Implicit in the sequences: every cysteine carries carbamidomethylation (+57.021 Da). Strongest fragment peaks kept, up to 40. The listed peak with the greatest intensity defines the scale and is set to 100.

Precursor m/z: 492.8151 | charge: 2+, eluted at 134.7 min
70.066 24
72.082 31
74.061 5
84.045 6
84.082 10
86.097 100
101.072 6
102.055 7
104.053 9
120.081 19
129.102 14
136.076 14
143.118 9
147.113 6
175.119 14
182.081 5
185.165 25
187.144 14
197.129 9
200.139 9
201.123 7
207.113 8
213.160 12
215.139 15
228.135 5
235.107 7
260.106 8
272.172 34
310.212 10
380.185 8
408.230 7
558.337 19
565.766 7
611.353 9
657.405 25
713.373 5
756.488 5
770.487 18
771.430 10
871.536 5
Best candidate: LTIVNVVAR (0.99)
Molecular formula: C44H81N13O12; Share of listed intensity explained: 54%; Backbone bonds with an ion: 5 of 8; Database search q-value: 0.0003
Assigned peaks: 86.097 immonium L/I, 72.082 immonium V, 185.165 IV-CO internal, 657.405 y6, 558.337 y5, 770.487 y7, 215.139 b2, 187.144 a2, 175.119 y1, 213.160 IV internal, 310.212 b3-H2O, 197.129 b2-H2O, 871.536 y8, 74.061 immonium T

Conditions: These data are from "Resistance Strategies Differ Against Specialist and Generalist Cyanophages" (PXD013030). Experimental condition: organism: Synechococcus; treatment: cyanophage infection. The proteins underwent trypsin digestion. The fragmentation method was HCD, and the measurements were made on Q Exactive.